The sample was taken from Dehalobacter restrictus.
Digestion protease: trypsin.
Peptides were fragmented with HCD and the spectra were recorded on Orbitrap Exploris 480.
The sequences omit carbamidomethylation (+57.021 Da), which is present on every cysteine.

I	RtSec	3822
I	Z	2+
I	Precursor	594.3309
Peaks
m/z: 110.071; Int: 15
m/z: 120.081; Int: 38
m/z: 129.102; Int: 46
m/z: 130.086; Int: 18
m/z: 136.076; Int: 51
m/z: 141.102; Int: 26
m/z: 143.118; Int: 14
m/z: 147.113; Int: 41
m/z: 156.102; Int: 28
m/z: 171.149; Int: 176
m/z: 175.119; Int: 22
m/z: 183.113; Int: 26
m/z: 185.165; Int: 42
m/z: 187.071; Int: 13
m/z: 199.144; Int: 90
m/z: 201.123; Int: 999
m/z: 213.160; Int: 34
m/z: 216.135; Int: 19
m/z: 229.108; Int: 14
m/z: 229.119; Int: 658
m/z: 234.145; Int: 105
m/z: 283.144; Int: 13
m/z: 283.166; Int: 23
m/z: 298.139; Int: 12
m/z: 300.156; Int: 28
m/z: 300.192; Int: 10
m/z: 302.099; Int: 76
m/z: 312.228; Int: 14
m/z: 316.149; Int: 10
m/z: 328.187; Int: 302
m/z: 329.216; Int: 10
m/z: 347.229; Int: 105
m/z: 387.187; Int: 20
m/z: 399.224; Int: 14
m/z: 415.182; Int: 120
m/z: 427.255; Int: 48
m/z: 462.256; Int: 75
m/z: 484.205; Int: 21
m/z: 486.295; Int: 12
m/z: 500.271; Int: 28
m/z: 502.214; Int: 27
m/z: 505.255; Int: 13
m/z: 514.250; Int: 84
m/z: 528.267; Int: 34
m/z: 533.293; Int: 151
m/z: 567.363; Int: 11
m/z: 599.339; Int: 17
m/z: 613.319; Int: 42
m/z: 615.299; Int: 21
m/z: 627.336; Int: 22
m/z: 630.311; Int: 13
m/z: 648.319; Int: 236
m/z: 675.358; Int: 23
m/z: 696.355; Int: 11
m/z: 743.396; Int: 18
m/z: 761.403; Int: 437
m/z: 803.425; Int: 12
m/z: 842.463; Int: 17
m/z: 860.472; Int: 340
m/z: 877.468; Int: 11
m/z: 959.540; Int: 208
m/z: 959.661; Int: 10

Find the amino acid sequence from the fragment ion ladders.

With a charge of 2+, the precursor at m/z 594.3309 amounts to 1186.647 Da as a neutral molecule.

y ladder, starting at 19.018 for water plus a proton, read from the C-terminus:
y1 147.113: +128.095 = K
y2 234.145: +87.032 = S
y3 347.229: +113.084 = L/I
y4 462.256: +115.027 = D
y5 533.293: +71.037 = A
y6 648.319: +115.026 = D
y7 761.403: +113.084 = L/I
y8 860.472: +99.069 = V
y9 959.540: +99.068 = V
Going from the last y ion to the whole peptide (MH+): 228.11 = a gap that could be D + L/I, or E + V

b fragments, read from the N-terminus, starting with one proton (1.007):
b2 229.119: +228.112 = a gap that could be D + L/I, or E + V, or M + P
b3 328.187: +99.068 = V
b4 427.255: +99.068 = V

Together the steps give (228.112 Da)VVLDADLSK, with each open stretch written as its mass. Any L could be I.

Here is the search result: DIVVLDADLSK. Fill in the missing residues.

DI weighs 228.111, for the gap of 228.112.
Calculated mass 1186.645 Da; observed 1186.647 Da.

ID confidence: very high, 99%
Assignments: 147.113 is y1+ | 234.145 is y2+ | 347.229 is y3+ | 462.256 is y4+ | 533.293 is y5+ | 648.319 is y6+ | 761.403 is y7+ | 860.472 is y8+ | 959.540 is y9+ | 229.119 is b2+ | 328.187 is b3+ | 427.255 is b4+ | 129.102 is y1-H2O+ | 130.086 is y1-NH3+ | 216.135 is y2-H2O+ | 329.216 is y3-H2O+ | 630.311 is y6-H2O+ | 316.149 is y6-NH3++ | 743.396 is y7-H2O+ | 842.463 is y8-H2O+ | 201.123 is a2+ | 300.192 is a3+ | 171.149 is internal-VV-CO | 185.165 is internal-IV-CO | 187.071 is internal-DA | 199.144 is internal-VV | 213.160 is internal-IV | 300.156 is internal-LDA | 302.099 is internal-DAD | 312.228 is internal-IVV | 387.187 is internal-ADLS | 399.224 is internal-VLDA | 415.182 is internal-LDAD